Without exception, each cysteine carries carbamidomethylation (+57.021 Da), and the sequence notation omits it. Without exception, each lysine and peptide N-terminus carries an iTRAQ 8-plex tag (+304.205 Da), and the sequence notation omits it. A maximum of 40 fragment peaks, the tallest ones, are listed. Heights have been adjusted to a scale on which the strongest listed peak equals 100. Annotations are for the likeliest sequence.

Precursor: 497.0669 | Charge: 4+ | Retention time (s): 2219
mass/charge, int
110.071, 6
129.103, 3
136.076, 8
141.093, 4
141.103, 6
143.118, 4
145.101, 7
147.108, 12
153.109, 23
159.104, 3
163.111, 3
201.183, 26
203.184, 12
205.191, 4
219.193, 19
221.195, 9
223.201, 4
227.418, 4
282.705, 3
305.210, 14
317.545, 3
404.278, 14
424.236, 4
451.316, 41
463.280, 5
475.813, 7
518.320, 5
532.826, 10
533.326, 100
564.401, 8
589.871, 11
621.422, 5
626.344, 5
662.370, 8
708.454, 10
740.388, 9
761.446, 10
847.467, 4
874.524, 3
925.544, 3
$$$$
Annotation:
y1 451.316
y2 564.401
y2++ 282.705
y3 621.422
y4 708.454
b1 404.278
b2 518.320
b3++ 475.813
b4++ 533.326
b5++ 589.871
internal-NKD 662.370
cleaved tag 305.210
ID: VNKDIVSGLK
How sure: almost certain, 99%
Formula: C68[13C]21H157N22[15N]3O24
Theoretical neutral mass: 1984.2449 Da
Matched intensity: 52%
Backbone bonds with an ion: 9 of 9

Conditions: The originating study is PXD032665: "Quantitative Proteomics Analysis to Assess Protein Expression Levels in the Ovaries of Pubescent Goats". Sample: Capra hircus. Sample details: strain: Anhui white goat; material: ovary; itraq mix: prepubertal and pubertal ovaries. Protein cleavage by trypsin. Instrument: Q Exactive HF.